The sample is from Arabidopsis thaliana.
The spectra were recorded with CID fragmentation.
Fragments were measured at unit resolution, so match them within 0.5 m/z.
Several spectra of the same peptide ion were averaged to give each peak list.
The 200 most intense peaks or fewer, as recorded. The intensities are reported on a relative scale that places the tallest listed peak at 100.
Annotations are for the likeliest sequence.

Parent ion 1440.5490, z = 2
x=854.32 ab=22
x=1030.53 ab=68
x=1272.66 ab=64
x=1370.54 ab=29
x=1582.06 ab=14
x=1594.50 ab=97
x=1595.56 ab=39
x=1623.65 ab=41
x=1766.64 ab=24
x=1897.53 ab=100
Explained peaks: 1030.53 = y8, 1272.66 = y10, 1897.53 = y15, 854.32 = b7, 1766.64 = y14-H2O, 1623.65 = b14-H3PO4
Hits:
- (+42.01)-SIS(+79.97)DEEAEIS(+79.97)ESEIEDYSETPYR (doubtful, 20%)
- (+42.01)-S(+79.97)ISDEEAEIS(+79.97)ESEIEDYSETPYR (doubtful, 15%)
- (+42.01)-SIS(+79.97)DEEAEISES(+79.97)EIEDYSETPYR (doubtful, 10%)
- (+42.01)-S(+79.97)ISDEEAEISES(+79.97)EIEDYSETPYR (doubtful, 5%)